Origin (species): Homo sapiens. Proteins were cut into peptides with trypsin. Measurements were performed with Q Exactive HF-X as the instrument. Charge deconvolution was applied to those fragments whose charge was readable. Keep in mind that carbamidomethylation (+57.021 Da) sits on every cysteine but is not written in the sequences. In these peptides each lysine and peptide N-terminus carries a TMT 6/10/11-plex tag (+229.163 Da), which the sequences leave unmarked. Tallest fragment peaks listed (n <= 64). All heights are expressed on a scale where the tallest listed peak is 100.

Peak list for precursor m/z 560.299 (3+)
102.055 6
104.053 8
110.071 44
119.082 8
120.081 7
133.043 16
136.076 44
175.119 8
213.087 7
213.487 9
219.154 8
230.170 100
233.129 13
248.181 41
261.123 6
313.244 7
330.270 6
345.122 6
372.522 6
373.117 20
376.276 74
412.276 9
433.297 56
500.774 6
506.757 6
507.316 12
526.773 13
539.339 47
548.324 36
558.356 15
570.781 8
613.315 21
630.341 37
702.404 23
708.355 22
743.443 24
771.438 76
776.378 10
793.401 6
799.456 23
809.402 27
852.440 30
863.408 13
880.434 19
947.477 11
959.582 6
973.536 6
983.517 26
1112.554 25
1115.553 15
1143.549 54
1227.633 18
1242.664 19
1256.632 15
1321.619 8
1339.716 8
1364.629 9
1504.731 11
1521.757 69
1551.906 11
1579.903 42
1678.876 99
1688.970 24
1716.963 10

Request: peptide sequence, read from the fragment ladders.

A precursor at m/z 560.299 with charge 3+ means a neutral mass of 1677.875 Da.

y ladder, starting at 19.018 for water plus a proton, read from the C-terminus:
y1 376.276: +357.258 = K(+229.16)
y2 539.339: +163.063 = Y
y3 702.404: +163.065 = Y
y4 799.456: +97.052 = P
Remaining mass between the last y ion and MH+: 879.43 = a gap (residues unknown)

b ions: N-terminus first, starting mass one proton (1.007):
b 630.341: +629.334 = a gap (residues unknown)
b 793.401: +163.060 = Y
b 880.434: +87.033 = S

The steps fix [629.334]YSPYYK, where a mass stands for residues that they leave open.

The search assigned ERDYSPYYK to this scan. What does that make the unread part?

The gap of 629.334 is [TMT6plex]-ERD, calculated 629.334.
The peptide's calculated mass is 1677.877 Da.

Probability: 0.99
Ion assignments:
230.17: tag ion
1678.88: p
376.28: y1
539.34: y2
136.08: immonium Y
630.34: b3
852.44: a5
702.40: y3
799.46: y4
613.32: b3-17
880.43: b5
863.41: b5-17
776.38: b4-17
570.78: b7^2
793.40: b4
102.06: immonium E